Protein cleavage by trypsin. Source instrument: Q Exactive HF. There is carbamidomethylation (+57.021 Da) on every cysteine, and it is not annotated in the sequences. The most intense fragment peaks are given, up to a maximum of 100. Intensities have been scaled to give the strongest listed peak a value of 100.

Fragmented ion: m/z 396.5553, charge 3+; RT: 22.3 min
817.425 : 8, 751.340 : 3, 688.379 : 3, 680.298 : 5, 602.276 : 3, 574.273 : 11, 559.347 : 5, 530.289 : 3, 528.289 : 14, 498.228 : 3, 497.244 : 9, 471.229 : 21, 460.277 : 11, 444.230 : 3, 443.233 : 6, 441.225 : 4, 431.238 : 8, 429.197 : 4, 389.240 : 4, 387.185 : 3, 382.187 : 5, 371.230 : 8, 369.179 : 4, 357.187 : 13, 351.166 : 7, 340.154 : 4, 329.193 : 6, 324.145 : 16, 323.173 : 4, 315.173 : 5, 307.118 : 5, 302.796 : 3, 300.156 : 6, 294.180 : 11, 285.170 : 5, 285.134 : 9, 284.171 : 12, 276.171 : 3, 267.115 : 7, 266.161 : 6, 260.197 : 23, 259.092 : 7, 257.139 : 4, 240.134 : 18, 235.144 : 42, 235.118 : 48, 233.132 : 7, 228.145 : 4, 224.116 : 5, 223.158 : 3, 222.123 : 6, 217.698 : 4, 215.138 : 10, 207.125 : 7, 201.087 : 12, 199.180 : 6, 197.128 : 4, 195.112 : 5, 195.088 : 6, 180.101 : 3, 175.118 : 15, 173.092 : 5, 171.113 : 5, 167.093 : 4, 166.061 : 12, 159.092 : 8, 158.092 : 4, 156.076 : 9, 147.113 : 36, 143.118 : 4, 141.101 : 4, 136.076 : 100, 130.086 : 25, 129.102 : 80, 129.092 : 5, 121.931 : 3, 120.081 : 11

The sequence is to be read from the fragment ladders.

The neutral mass calculated from the precursor m/z 396.5553 and charge 3+ is 1186.644 Da.

y ions, from the C-terminus, starting at water plus a proton (19.018):
y1 147.113: +128.095 = K
y2 260.197: +113.084 = L/I
y3 389.240: +129.043 = E
y4 460.277: +71.037 = A
y5 559.347: +99.070 = V
y6 688.379: +129.032 = E
y7 817.425: +129.046 = E
Between the last y ion and the whole peptide (MH+): 370.23 = a gap of unknown composition

Together the steps give (370.23 Da)EEVAELK, with each open stretch written as its mass. Any L could be I.

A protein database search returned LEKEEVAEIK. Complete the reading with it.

LEK accounts for the 370.23 gap (calc. 370.222).
Peptide mass: 1186.645 Da (calculated).

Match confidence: 99%
Assigned peaks: y1-H2O 129.102, y1-NH3 130.086, y1 147.113, a2 215.138, y2 260.197, b3 371.230, y3 389.240, y4 460.277, y5 559.347, y6 688.379, y7 817.425